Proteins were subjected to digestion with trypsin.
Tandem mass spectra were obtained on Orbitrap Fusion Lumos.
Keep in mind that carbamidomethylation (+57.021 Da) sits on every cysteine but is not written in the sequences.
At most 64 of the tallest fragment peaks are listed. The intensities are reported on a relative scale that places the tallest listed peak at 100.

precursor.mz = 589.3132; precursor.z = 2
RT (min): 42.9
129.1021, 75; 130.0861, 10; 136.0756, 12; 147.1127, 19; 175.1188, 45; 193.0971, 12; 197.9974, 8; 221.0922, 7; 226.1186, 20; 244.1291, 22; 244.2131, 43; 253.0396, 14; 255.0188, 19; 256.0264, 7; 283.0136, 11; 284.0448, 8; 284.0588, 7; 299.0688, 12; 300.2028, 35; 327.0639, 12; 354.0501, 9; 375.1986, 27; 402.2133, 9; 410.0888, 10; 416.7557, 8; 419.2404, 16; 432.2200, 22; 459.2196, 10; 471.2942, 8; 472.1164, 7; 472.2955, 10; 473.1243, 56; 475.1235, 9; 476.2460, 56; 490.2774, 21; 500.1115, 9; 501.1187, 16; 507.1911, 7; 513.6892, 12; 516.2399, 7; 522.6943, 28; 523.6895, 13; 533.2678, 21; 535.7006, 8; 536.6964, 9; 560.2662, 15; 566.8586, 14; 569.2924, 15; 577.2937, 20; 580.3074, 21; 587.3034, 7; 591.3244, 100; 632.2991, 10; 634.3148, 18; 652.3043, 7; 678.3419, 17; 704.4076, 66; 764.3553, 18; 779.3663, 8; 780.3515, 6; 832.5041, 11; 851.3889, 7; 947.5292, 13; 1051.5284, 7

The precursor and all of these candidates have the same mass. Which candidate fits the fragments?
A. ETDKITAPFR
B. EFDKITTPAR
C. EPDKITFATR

A. Totals of matched b and y ions: 9 for A, 1 for B and 1 for C.

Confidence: very high, 99%
Explained peaks: 175.1188 -> y1, 402.2133 -> y3-NH3, 416.7557 -> y7++, 419.2404 -> y3, 490.2774 -> y4, 569.2924 -> b5-H2O, 580.3074 -> p-H2O++, 587.3034 -> b5, 591.3244 -> y5, 704.4076 -> y6, 832.5041 -> y7, 947.5292 -> y8